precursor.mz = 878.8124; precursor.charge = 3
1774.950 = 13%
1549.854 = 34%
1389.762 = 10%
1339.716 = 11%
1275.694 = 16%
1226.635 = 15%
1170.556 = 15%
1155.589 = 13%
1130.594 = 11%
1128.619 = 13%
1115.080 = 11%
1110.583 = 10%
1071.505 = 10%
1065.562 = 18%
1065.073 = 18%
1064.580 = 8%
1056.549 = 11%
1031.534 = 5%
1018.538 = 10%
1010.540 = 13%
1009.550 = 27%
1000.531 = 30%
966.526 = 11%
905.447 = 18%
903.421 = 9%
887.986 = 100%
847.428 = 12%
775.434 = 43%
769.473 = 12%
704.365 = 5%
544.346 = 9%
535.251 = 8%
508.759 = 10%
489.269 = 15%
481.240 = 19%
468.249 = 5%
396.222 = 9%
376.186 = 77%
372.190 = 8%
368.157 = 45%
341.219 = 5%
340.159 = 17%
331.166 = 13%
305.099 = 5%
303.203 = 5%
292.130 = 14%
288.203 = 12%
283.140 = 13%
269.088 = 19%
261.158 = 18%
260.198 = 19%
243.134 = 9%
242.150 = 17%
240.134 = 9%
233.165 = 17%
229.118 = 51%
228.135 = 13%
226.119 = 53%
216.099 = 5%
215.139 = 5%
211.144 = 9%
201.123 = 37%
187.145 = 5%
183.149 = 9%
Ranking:
1) DIFLQSGVPQPILAHIWALC[+57.0215]DIK (very strong, 99%)
Molecular formula: C123H192N30O32S
Calculated mass: 2633.4040 Da
Explained intensity: 63%
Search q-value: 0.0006
Protein match: Epidermal growth factor receptor substrate 15-like 1 (PSYICH_LOCUS3983, A0A9P0GAJ0)
Protein positions: 358-380
Precursor neutral mass: 2633.415 Da
Explained peaks:
PI-CO internal	183.15
a2	201.12
PI internal	211.14
QS internal	216.10
PQ internal	226.12
b2	229.12
IF-CO internal	233.17
LQ internal	242.15
y2	260.20
IF internal	261.16
QSGV internal	372.19
b3	376.19
b4	489.27
y4	535.25
b6	704.37
y13^2	775.43
y15^2	887.99
y7	905.45
y8-H2O	1000.53
y18^2	1009.55
y8	1018.54
y19-H2O^2	1064.58
y19-NH3^2	1065.07
b20^2	1130.59
y9	1155.59
y10	1226.64
y11	1339.72
y13	1549.85
y15	1774.95

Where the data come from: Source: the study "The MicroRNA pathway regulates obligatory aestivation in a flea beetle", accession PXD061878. The material is from Psylliodes chrysocephalus. The study asks whether the microRNA pathway regulates obligatory summer dormancy (aestivation) in the cabbage stem flea beetle. Female adults fed dsRNA against Dicer-1 and Drosha, or control dsRNA against GFP, were sampled before aestivation (5 days) and during aestivation (15 days), with controls also at 30 days. Whole-body proteomes were compared by label-free quantification. Sample conditions: material: whole body, adult females (pool of 4). The proteins had been digested by trypsin. Run on Q Exactive, fragmented with HCD.